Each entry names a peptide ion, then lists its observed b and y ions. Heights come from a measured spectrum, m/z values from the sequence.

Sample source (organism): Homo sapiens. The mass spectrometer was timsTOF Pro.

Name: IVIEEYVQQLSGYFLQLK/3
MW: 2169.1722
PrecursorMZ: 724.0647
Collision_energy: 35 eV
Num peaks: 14
388.255 98 y3
455.286 49 b4
501.340 100 y4
584.329 60 b5
598.837 46 y10++
648.408 41 y5
747.392 24 b6
811.471 41 y6
846.461 54 b7
868.493 66 y7
955.525 44 y8
974.519 61 b8
1068.609 24 y9
1102.578 39 b9

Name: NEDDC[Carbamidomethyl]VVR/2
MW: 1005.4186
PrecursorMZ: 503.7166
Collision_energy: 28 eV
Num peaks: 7
274.187 51 y2
359.120 58 b3
373.256 15 y3
533.286 40 y4
648.313 78 y5
763.340 100 y6
892.383 63 y7

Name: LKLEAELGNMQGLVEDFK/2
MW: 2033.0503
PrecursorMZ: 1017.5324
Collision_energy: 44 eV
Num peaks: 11
538.251 66 y4
555.350 65 b5
637.319 57 y5
750.403 56 y6
797.477 57 b7
807.425 50 y7
935.483 42 y8
968.541 100 b9
1066.524 47 y9
1237.588 20 y11
1479.715 56 y13

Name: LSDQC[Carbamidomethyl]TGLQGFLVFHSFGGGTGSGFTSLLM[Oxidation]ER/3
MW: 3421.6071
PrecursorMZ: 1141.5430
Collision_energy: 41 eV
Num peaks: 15
564.281 30 y4
604.240 56 b5
705.287 45 b6
764.397 41 y6
852.414 60 b15++
1069.535 27 y9
1108.544 100 y21++
1207.541 79 b11
1314.636 5 y12
1320.625 7 b12
1330.116 19 b26++
1331.160 34 y25++
1359.671 47 y26++
1490.210 50 y28++
1566.762 26 b14

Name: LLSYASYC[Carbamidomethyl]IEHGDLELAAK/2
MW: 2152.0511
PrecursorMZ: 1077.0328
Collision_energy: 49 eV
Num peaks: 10
289.187 100 y3
531.314 48 y5
644.398 96 y6
759.425 26 y7
816.446 70 y8
953.505 81 y9
1071.518 90 b9
1082.548 98 y10
1337.620 77 b11
1355.662 49 y12

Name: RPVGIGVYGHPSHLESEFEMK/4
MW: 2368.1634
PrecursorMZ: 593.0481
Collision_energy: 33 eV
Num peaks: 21
278.153 55 y2
353.230 37 b3
410.251 48 b4
518.788 60 b10++
554.264 36 y4
580.357 84 b6
610.830 47 b12++
618.782 39 y10++
679.360 100 b13++
679.425 35 b7
770.339 54 y6
842.488 51 b8
845.880 44 y14++
899.382 8 y7
899.510 28 b9
908.460 50 b17++
923.925 29 y16++
1036.569 42 b10
1046.516 26 b19++
1220.653 12 b12
1333.609 19 y11

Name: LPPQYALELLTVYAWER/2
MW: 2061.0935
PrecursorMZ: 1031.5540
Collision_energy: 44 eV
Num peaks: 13
308.197 100 b3
561.278 89 y4
599.319 59 b5
670.356 57 b6
724.341 91 y5
783.440 29 b7
823.410 43 y6
924.457 60 y7
1025.567 58 b9
1037.542 55 y8
1150.625 61 y9
1279.668 65 y10
1392.752 22 y11

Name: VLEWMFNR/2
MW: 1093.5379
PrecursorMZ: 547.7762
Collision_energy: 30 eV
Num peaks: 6
342.202 46 b3
436.230 55 y3
567.271 100 y4
753.350 51 y5
882.393 83 y6
995.477 41 y7

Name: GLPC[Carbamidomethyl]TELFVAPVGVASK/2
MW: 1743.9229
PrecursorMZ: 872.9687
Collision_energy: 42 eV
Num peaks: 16
305.182 26 y3
428.196 41 b4
461.272 59 y5
657.393 100 y7
658.286 40 b6
728.430 63 y8
771.371 31 b7
827.499 58 y9
918.439 76 b8
974.567 22 y10
1017.507 41 b9
1087.651 36 y11
1088.545 36 b10
1216.694 22 y12
1317.741 4 y13
1477.772 21 y14

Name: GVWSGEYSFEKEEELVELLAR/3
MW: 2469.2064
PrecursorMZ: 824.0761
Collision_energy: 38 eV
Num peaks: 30
246.156 23 y2
343.176 25 b3
359.240 35 y3
430.208 35 b4
472.324 22 y4
601.367 48 y5
616.273 37 b6
700.312 33 b12++
700.435 37 y6
729.396 26 y12++
779.336 18 b7
802.930 46 y13++
813.519 12 y7
829.354 35 b14++
846.446 25 y14++
885.896 31 b15++
927.978 29 y15++
935.431 22 b16++
942.562 40 y8
992.499 34 y16++
999.952 28 b17++
1013.436 24 b9
1021.010 100 y17++
1064.526 68 y18++
1071.604 23 y9
1142.479 24 b10
1157.566 28 y19++
1200.647 14 y10
1328.742 19 y11
1457.785 19 y12

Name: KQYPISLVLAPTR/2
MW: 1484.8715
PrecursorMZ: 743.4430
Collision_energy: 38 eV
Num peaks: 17
276.167 31 y2
373.219 32 y3
420.224 73 b3
444.257 37 y4
557.341 25 y5
630.361 42 b5
656.409 52 y6
769.493 16 y7
830.477 29 b7
856.525 27 y8
929.545 47 b8
969.609 25 y9
1042.630 28 b9
1066.662 100 y10
1113.667 9 b10
1229.725 28 y11
1357.784 17 y12

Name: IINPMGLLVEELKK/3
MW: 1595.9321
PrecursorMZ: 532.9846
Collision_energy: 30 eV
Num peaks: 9
341.218 89 b3
517.334 41 y4
626.333 34 b6
628.868 100 y11++
646.377 37 y5
685.889 49 y12++
745.445 49 y6
858.529 59 y7
1028.635 47 y9

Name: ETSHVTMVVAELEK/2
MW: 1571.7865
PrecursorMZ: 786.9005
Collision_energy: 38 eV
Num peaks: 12
276.155 70 y2
455.188 100 b4
518.282 40 y4
554.257 66 b5
589.319 37 y5
688.388 37 y6
786.345 77 b7
787.456 41 y7
885.413 67 b8
1019.544 39 y9
1055.519 63 b10
1118.613 25 y10